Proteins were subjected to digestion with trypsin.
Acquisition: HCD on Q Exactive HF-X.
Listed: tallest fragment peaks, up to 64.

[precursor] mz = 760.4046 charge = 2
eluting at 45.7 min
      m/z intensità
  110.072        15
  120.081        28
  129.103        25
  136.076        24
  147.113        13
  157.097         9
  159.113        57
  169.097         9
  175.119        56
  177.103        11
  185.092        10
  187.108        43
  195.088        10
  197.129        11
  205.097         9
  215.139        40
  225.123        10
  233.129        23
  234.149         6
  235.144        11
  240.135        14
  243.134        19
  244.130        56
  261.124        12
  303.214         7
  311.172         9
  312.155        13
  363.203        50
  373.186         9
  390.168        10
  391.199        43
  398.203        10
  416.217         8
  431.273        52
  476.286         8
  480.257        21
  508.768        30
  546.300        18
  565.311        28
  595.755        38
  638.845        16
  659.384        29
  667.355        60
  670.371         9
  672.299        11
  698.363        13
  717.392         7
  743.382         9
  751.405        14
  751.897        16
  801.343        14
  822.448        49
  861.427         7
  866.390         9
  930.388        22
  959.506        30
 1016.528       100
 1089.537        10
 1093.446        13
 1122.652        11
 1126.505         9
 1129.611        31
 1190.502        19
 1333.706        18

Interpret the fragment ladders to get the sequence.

The precursor's neutral mass is 1518.795 Da, given m/z 760.4046 and charge 2+.

y-ion ladder, read starting at the C-terminus, from H2O plus a proton (19.018):
y1 175.119: +156.101 = R
y2 303.214: +128.095 = K
y3 431.273: +128.059 = Q
y4 546.300: +115.027 = D
y5 659.384: +113.084 = L/I
y6 822.448: +163.064 = Y
y7 959.506: +137.058 = H
y8 1016.528: +57.022 = G
y9 1129.611: +113.083 = L/I
y11 1333.706: +204.095 = a gap that fits F + G (order open)
Gap from the last y ion to MH+: 186.10 = a gap that fits W, or S + V (order open)

b-ion ladder, read starting at the N-terminus, from a single proton (1.007):
b2 187.108: +186.101 = a gap that fits S + V (order open)
b3 244.130: +57.022 = G
b4 391.199: +147.069 = F
b 698.363: +307.164 = a gap that this step does not resolve
b 861.427: +163.064 = Y
b 1089.537: +228.110 = a gap that fits D + L/I, or E + V, or M + P (order open)
Spacing between the final b ion and MH+ minus water: 412.25 = a gap that this step does not resolve

These steps get as far as [186.101 Da]GFLGHYLDQKR, leaving the gaps open. L = Leu or Ile.

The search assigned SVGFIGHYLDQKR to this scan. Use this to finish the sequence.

- SV: calculated 186.100, observed 186.101
Whole peptide: calculated 1518.794 Da, measured 1518.795.

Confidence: confident
Annotation:
175.12,y1 +R
303.21,y2 +K
431.27,y3 +Q
546.30,y4 +D
659.38,y5 +L
822.45,y6 +Y
959.51,y7 +H
480.26,y7 2+
1016.53,y8 +G
508.77,y8 2+
1129.61,y9 +I
565.31,y9 2+
638.85,y10 2+ +F
1333.71,y11 +G
667.36,y11 2+
187.11,b2 +SV
244.13,b3 +G
391.20,b4 +F
698.36,b7 +IGH
861.43,b8 +Y
1089.54,b10 +LD
169.10,b2-H2O
373.19,b4-H2O
159.11,a2
363.20,a4
670.37,a7
751.41,precursor-H2O 2+
751.90,precursor-NH3 2+
129.10,internal-VG-CO
157.10,internal-VG
177.10,internal-GF-CO
195.09,internal-GH
205.10,internal-GF
110.07,H immonium
120.08,F immonium
136.08,Y immonium
Apparently also in the isolation window: ELSPYEEYM(ox)QSK/2 at m/z 760.33, with y1 147.11, b2 243.13, y5 672.30, y6 801.34, y7 930.39, y8 1093.45, y9 1190.50